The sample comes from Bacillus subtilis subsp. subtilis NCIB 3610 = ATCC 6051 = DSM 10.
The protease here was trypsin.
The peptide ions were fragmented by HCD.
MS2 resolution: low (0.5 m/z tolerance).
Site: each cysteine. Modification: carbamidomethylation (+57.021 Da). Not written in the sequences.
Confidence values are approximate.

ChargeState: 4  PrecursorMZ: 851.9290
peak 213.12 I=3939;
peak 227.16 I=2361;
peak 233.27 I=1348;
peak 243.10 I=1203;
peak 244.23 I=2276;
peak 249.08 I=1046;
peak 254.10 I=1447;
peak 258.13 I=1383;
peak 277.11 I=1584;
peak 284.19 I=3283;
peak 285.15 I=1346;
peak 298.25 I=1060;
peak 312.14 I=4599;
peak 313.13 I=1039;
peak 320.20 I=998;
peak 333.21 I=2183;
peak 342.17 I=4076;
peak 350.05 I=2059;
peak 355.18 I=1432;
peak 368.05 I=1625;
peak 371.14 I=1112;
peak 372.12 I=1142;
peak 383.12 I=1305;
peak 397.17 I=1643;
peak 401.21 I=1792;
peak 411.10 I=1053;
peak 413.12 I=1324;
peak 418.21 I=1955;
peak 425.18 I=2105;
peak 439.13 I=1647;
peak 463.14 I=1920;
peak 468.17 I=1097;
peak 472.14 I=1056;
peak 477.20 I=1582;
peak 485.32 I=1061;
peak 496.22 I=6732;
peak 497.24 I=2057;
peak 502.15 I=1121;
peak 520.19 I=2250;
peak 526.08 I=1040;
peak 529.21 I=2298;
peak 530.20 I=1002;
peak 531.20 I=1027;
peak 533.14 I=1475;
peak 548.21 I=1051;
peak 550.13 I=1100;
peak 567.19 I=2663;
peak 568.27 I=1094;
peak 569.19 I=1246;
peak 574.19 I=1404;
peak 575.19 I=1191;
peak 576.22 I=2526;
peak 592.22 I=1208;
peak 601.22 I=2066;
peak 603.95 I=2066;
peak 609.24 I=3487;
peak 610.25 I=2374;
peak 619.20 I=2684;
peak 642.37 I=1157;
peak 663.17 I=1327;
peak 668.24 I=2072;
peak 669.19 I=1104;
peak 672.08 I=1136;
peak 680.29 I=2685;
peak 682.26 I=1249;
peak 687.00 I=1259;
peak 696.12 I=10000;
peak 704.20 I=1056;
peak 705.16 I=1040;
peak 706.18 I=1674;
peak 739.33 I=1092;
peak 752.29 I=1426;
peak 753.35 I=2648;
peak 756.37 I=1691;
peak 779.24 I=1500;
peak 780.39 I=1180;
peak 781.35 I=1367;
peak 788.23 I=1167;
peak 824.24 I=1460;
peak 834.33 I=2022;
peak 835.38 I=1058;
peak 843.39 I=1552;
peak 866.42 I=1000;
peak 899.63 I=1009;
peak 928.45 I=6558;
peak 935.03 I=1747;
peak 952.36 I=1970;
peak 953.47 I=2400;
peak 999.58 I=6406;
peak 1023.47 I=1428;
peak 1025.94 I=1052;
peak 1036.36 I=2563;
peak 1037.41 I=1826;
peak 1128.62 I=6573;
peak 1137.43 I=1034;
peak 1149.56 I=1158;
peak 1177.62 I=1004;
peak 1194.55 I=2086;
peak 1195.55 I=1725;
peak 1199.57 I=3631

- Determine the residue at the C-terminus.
  Lysine (K)

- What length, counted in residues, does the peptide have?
  It contains 32 residues.

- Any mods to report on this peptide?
  No modifications to list.

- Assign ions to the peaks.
  284.19: y4++; 333.21: y2+; 496.22: y3+; 497.24: y3+ isotope; 520.19: b5+; 567.19: y4+; 568.27: y4+ isotope; 601.22: b6-H2O+; 619.20: b6+; 668.24: y5+; 669.19: y5+ isotope; 696.12: y13++; 779.24: b7+; 781.35: y6+; 952.36: y8+; 1023.47: y9+; 1036.36: b9+; 1037.41: b9+ isotope; 1128.62: y22++; 1137.43: y10+; 1149.56: b10+; 1194.55: y11+; 1195.55: y11+ isotope

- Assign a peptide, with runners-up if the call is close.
  TAAFEVCEQLGEAPDVLAIPVGNAGNITAYWK
Est. probability: 0.99

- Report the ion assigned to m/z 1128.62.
  The signal at m/z 1128.62 is annotated y22++: the last 22 residues (GEAPDVLAIPVGNAGNITAYWK), charge 2+.

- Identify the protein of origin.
  Threonine synthase (thrC, P04990), residues 164 to 195.